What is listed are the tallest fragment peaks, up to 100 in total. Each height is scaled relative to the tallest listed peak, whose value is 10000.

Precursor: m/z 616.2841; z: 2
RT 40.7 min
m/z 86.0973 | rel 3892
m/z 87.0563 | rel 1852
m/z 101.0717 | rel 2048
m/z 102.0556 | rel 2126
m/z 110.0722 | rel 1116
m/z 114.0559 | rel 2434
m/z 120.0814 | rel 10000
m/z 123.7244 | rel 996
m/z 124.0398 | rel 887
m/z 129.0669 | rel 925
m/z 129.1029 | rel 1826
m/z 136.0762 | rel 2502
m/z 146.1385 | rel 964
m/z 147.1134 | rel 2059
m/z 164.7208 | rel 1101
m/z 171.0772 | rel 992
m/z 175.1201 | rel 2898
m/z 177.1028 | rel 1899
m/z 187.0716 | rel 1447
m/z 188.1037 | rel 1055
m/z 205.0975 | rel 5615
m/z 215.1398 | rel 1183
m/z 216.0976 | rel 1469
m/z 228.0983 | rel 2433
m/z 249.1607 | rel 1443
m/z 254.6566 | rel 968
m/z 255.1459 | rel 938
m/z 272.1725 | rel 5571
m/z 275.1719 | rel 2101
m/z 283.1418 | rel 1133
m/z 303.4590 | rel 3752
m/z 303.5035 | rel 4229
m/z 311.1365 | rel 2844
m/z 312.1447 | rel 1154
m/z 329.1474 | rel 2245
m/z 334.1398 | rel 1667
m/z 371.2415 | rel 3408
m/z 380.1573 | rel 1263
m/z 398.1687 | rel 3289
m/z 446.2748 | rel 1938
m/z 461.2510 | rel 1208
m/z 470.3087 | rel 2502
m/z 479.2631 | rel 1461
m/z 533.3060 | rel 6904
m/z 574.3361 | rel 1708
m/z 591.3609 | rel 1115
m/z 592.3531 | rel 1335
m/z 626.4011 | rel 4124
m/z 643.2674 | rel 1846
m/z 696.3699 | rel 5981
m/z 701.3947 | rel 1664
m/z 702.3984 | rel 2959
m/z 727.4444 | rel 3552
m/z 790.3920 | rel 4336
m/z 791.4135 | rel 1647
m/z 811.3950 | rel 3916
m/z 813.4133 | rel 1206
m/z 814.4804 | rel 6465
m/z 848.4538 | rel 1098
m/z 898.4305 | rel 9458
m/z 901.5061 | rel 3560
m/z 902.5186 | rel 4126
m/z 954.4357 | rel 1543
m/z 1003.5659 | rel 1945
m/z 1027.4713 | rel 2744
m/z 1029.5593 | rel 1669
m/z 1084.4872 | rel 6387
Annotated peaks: 175.12 [y1], 446.27 [y4], 533.31 [y5], 696.37 [y6], 811.40 [y7], 898.43 [y8], 1027.47 [y9], 1084.49 [y10], 205.10 [b2], 334.14 [b3], 177.10 [a2], 86.10 [imm L/I], 102.06 [imm E], 120.08 [imm F], 136.08 [imm Y]
Best hit: FGESDYSSALR
Match probability: 0.99
Theoretical neutral mass: 1230.5517 Da; Precursor error: +1.6 ppm; Matched intensity: 38%; Bond coverage: 8 of 10; Organism: Drosophila melanogaster; Precursor neutral mass: 1230.554 Da

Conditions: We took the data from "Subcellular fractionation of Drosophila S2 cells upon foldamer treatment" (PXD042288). The specimen is from Drosophila melanogaster. Sample conditions: material: cultured cells; medium: Schneider's Drosophila medium; time: 48 h. Proteins were digested with trypsin. Setup: Q Exactive HF, HCD.